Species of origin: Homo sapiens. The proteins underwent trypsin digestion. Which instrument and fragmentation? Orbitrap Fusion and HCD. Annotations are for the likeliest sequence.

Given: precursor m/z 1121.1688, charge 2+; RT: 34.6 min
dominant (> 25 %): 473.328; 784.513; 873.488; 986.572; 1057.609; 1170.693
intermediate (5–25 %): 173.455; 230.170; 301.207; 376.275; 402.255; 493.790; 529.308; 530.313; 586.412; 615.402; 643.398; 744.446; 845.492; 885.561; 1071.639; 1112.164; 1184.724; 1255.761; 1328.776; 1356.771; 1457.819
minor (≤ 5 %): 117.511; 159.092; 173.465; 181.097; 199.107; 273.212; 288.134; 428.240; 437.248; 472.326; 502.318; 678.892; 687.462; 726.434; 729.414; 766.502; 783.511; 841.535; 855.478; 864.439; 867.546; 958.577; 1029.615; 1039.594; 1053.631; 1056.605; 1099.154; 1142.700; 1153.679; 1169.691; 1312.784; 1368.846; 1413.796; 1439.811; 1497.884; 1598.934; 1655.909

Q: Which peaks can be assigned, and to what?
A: 473.328 = y2, 784.513 = y5, 1057.609 = b8, 1170.693 = b9, 986.572 = b7, 873.488 = b6, 885.561 = y6, 530.313 = b3, 643.398 = b4, 230.170 = intact tag, 1071.639 = y7, 1457.819 = b11, 744.446 = b5, 1356.771 = b10, 586.412 = y3, 1184.724 = y8, 402.255 = b2, 1255.761 = y9, 376.275 = y1, 301.207 = b1, 1328.776 = a10, 1112.164 = precursor-H2O++, 845.492 = a6, 615.402 = a4, 159.092 = W immonium, 855.478 = b6-H2O, 1439.811 = b11-H2O, 958.577 = a7, 1368.846 = y10, 273.212 = a1, 1598.934 = y12, 502.318 = a3, 766.502 = y5-H2O, 1142.700 = a9, 687.462 = y4, 199.107 = internal TP, 1029.615 = a8, 867.546 = y6-H2O, 1497.884 = y11, 1655.909 = b13, 181.097 = internal TP-H2O, 1053.631 = y7-H2O, 726.434 = b5-H2O, 288.134 = internal WT, 1039.594 = b8-H2O

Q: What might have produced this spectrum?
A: (tmt)-ATQITELALWTPTLPK(tmt)
Estimated confidence: 99%

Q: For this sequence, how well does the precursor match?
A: m/z (calc) = 1121.1666; error = +2.0 ppm.

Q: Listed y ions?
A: y1, y2, y3, y4, y5, y6, y7, y8, y9, y10, y11 and y12.

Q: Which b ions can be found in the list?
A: b1, b2, b3, b4, b5, b6, b7, b8, b9, b10, b11 and b13.